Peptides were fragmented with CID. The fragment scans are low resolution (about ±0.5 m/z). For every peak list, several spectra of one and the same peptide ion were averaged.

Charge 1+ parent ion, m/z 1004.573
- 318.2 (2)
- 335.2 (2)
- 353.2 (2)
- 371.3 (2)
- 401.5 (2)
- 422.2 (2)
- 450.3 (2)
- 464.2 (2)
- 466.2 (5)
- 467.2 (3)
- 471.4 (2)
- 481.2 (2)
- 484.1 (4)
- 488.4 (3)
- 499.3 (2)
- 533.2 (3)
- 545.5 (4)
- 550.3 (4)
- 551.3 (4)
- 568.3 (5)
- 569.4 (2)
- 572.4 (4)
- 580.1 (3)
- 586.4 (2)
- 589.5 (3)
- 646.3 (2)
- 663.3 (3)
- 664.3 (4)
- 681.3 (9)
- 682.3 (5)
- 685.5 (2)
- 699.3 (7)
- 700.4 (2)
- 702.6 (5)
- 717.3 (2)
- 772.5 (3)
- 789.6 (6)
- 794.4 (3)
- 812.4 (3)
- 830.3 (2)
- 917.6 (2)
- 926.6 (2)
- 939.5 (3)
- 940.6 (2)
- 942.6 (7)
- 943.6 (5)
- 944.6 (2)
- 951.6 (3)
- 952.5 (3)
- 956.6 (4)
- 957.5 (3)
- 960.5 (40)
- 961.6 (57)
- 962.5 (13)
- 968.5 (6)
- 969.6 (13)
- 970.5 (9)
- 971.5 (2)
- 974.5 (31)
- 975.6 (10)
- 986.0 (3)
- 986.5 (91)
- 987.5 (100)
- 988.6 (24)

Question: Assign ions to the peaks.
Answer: 986.5 -> prec-H2O; 987.5 -> prec-NH3

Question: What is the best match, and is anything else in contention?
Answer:
1. SQSLTSIIR - 99%

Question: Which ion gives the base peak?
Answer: m/z 987.5 is prec-NH3: the whole peptide after loss of ammonia.